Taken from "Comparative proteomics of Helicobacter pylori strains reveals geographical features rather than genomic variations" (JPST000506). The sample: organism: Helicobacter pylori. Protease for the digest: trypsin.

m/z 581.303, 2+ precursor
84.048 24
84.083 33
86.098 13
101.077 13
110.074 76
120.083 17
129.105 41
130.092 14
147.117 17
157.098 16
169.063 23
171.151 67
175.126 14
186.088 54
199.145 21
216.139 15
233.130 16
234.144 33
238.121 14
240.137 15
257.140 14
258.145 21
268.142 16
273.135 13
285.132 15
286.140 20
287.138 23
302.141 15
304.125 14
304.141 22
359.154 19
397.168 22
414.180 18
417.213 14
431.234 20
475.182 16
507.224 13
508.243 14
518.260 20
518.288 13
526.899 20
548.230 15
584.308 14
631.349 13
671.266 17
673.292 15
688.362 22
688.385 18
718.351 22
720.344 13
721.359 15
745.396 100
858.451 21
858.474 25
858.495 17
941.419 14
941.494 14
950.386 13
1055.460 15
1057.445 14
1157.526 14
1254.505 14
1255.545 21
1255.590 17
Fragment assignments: imm L/I 86.098; a(2) 129.105; b(2) 157.098; int GLS 258.145; b(4) 417.213; y(4) 431.234; y(5) 518.260; y(6) 631.349; y(7) 688.385; y(8) 745.396; y(9) 858.474
Candidate sequences:
* GVM[Oxidation]LGGLSGAQR (confident, 99%)
Share of listed intensity explained: 22%
Precursor neutral mass: 1160.591 Da